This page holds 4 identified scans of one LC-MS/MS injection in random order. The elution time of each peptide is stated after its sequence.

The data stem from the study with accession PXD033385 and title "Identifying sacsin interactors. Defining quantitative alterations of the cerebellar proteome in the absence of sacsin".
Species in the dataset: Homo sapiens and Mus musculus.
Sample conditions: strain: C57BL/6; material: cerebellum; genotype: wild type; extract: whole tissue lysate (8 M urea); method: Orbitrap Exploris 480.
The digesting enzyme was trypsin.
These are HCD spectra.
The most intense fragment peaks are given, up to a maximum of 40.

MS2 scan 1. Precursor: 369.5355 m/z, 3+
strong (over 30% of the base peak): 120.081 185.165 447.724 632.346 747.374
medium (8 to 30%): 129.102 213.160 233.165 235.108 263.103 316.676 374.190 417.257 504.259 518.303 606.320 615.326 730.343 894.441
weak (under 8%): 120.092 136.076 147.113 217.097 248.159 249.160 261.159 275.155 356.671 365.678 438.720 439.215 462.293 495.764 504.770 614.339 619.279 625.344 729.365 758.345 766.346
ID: VLFDNTGRGK (99%)
What each peak is:
* 147.113 = y1 +K
* 417.257 = y4 +GRG
* 518.303 = y5 +T
* 632.346 = y6 +N
* 316.676 = y6²⁺
* 374.190 = y7²⁺ +D
* 894.441 = y8 +F
* 447.724 = y8²⁺
* 213.160 = b2 +VL
* 747.374 = b7
* 129.102 = y1-H2O
* 614.339 = y6-H2O
* 615.326 = y6-NH3
* 365.678 = y7-NH3²⁺
* 438.720 = y8-H2O²⁺
* 439.215 = y8-NH3²⁺
* 730.343 = b7-NH3
* 185.165 = a2
* 233.165 = int LF-CO
* 235.108 = int FD-CO
* 261.159 = int LF
* 263.103 = int FD
* 120.081 = immonium F
Eluted at 21.7 min

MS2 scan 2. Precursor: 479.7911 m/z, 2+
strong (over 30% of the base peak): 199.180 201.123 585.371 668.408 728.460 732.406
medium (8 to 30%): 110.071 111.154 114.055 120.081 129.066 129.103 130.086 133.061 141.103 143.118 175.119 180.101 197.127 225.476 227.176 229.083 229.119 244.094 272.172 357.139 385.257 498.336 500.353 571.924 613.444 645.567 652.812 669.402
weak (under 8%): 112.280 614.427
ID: LLM[Oxidation]SLLPR (99%)
What each peak is:
* 175.119 = y1 +R
* 272.172 = y2 +P
* 385.257 = y3 +L
* 498.336 = y4 +L
* 585.371 = y5 +S
* 732.406 = y6 +M[Oxidation]
* 227.176 = b2 +LL
* 668.408 = y6-CH4SO
* 669.402 = b6-H2O
* 199.180 = a2
Eluted at 61.3 min

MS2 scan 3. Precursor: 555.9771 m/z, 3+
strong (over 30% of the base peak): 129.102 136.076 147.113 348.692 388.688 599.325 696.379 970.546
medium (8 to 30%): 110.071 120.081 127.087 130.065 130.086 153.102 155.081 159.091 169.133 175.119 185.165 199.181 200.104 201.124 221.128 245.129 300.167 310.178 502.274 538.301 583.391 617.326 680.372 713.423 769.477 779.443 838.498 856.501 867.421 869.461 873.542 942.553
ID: IVRITWSNPPAQGAR (99%)
What each peak is:
* 175.119 = y1 +R
* 502.274 = y5
* 599.325 = y6 +P
* 300.167 = y6²⁺
* 696.379 = y7 +P
* 348.692 = y7²⁺
* 583.391 = b5
* 769.477 = b6 +W
* 856.501 = b7 +S
* 970.546 = b8 +N
* 838.498 = b7-H2O
* 185.165 = a2
* 942.553 = a8
* 200.104 = int AQ
* 159.091 = immonium W
Eluted at 37.1 min

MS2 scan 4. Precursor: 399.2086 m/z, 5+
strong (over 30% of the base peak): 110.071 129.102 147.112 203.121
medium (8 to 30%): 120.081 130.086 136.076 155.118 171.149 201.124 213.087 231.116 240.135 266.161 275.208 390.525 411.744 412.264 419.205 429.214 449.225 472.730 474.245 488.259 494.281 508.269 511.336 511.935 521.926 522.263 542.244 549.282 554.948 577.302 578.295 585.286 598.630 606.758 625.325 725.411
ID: VVMVTRHPDMDEAVHKK (99%)
What each peak is:
* 147.112 = y1 +K
* 275.208 = y2 +K
* 412.264 = y3 +H
* 511.336 = y4 +V
* 585.286 = y10²⁺
* 390.525 = y10³⁺
* 521.926 = y13³⁺ +TRH
* 554.948 = y14³⁺ +V
* 598.630 = y15³⁺ +M
* 129.102 = y1-H2O
* 130.086 = y1-NH3
* 171.149 = a2
* 494.281 = int VTRH
* 110.071 = immonium H
* 522.263 = y13³⁺ M+1
Eluted at 20.9 min